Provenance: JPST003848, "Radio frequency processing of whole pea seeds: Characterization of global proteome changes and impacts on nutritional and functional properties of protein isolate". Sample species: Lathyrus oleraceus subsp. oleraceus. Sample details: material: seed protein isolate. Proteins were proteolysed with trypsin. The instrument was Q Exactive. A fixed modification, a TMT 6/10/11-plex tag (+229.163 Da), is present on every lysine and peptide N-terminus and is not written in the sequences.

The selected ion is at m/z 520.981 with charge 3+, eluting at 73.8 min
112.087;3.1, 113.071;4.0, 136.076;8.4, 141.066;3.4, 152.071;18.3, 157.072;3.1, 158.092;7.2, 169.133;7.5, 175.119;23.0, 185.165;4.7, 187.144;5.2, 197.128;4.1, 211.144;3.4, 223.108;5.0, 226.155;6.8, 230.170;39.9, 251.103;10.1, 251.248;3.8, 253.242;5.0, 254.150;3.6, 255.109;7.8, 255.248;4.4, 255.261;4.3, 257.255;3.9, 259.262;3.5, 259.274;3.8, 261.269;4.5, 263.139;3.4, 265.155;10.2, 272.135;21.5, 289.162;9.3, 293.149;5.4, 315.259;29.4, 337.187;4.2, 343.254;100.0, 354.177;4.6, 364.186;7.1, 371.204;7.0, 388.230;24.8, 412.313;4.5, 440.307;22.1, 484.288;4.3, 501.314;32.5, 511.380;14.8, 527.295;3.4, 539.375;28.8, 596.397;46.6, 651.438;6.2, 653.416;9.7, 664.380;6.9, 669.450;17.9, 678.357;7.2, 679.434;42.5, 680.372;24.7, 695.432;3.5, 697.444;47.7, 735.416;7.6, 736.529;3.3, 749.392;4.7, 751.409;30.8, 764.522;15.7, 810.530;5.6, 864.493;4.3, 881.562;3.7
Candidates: no peptide assigned
Neutral mass: 1559.921 Da